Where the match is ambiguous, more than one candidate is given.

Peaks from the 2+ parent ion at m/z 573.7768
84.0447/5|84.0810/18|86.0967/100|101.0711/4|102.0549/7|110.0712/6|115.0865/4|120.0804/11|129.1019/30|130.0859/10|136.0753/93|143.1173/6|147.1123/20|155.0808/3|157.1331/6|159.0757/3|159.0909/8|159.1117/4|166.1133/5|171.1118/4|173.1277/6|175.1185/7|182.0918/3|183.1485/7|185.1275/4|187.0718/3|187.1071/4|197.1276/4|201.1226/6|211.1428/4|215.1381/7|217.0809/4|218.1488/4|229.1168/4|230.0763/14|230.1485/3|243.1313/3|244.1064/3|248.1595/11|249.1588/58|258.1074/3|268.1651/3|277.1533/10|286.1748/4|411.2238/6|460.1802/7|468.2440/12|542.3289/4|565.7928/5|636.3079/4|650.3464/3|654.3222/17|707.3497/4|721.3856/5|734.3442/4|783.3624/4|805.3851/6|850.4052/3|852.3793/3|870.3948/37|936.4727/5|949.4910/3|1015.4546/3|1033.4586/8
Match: LYSEWGYTK, 99%
Modifications: none
Chemical formula: C55H75N11O16
Calculated monoisotopic mass: 1145.5393 Da
Precursor error: -0.2 ppm
Intensity explained: 72%
Backbone bonds with an ion: 8 of 8
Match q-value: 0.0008
Measured neutral mass: 1145.539 Da
Annotated peaks: 147.1123: y1 | 248.1595: y2 | 411.2238: y3 | 468.2440: y4 | 654.3222: y5 | 783.3624: y6 | 870.3948: y7 | 1033.4586: y8 | 277.1533: b2 | 129.1019: y1-H2O | 130.0859: y1-NH3 | 230.1485: y2-H2O | 636.3079: y5-H2O | 852.3793: y7-H2O | 1015.4546: y8-H2O | 249.1588: a2 | 217.0809: int SE | 244.1064: int WG | 460.1802: int SEWG | 84.0447: immonium E-H2O | 84.0810: immonium K-NH3 | 86.0967: immonium L/I | 102.0549: immonium E | 136.0753: immonium Y | 159.0909: immonium W

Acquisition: Palaeoproteomic analysis of dental calculus from premodern commoners buried in an urban cemetery, used to identify dietary proteins and assess the accessibility of food items. Calculus from each individual was extracted separately, and EDTA and pellet fractions were analysed by LC-MS/MS alongside bone collagen stable isotope analysis. Experimental condition: organism: Homo sapiens; material: dental calculus (archaeological). enzyme=trypsin. Measured on Q Exactive Plus (HCD).